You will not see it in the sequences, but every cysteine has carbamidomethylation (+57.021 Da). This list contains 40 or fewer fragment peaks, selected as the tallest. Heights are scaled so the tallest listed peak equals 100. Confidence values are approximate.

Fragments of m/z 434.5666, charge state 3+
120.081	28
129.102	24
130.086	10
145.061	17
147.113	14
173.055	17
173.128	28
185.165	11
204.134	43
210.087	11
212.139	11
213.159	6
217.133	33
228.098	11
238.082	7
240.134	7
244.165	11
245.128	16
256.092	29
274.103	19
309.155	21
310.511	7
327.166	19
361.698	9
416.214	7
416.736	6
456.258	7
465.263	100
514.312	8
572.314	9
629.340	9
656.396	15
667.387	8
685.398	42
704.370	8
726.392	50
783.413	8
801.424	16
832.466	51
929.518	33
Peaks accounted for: 465.263: y8^2 | 832.466: y7 | 726.392: internal PFLRPD | 204.134: y2 | 685.398: y6 | 929.518: y8 | 217.133: internal PF-CO | 256.092: b3-H2O | 120.081: F immonium | 129.102: y1-H2O | 274.103: b3 | 173.055: b2 | 145.061: a2 | 245.128: internal PF | 147.113: y1 | 130.086: y1-NH3 | 572.314: y5 | 514.312: internal PFLR | 667.387: y6-H2O | 456.258: y8-H2O^2 | 416.214: y4 | 416.736: y7^2
Peptide call: N(deam)GTVPFLRPDGK, probability 0.98
PTMs: deamidation on N1
Calculated mass: 1300.6776 Da
Error: +0.3 ppm
Stretches of unproven order: N1-G2, P9-D10

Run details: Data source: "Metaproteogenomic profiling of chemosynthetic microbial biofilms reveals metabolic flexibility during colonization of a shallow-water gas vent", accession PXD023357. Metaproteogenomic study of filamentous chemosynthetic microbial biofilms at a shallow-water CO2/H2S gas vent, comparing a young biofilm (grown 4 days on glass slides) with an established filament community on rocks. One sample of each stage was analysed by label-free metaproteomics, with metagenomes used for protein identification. Recorded for this sample: organism: microbial mat metagenome (Epsilon- and Gammaproteobacteria); material: filamentous microbial biofilm; setting: shallow-water marine gas vent, about 3 m depth; extract: total protein, Laemmli buffer and urea, in-gel trypsin digest; method: label-free nanoLC-MS/MS, C18, Q Exactive HF, data-dependent acquisition. The enzyme used for digestion was trypsin.